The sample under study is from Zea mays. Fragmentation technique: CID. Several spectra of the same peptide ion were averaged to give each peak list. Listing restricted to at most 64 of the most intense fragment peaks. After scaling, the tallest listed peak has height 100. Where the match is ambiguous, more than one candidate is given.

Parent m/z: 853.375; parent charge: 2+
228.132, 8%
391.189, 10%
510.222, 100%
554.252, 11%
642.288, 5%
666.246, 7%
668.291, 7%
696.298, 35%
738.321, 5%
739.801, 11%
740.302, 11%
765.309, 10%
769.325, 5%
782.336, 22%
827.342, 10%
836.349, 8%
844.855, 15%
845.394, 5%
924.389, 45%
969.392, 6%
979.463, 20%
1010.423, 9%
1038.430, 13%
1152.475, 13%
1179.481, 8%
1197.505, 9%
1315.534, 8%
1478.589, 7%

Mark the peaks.
y_5 = 510.222 | y_6 +W = 696.298 | y_7 +M = 827.342 | y_8 +P = 924.389 | y_9 +N = 1038.430 | y_10 +N = 1152.475 | y_11 +Y = 1315.534 | y_12 +Y = 1478.589 | y_12^2+ = 739.801 | b_2 +VQ = 228.132 | b_3 +Y = 391.189 | b_4 +Y = 554.252 | b_5 +N = 668.291 | b_6 +N = 782.336 | b_8 +PM = 1010.423 | b_6-NH3 = 765.309 | b_9-NH3 = 1179.481 | precursor-NH3^2+ = 844.855 | y_12^2+ iso1 = 740.302

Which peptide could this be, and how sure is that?
  VQYYNNPMWPGEAH, probability 99%

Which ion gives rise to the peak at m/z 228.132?
mz=228.132; ion=b_2; description=the first 2 residues (VQ), charge 1+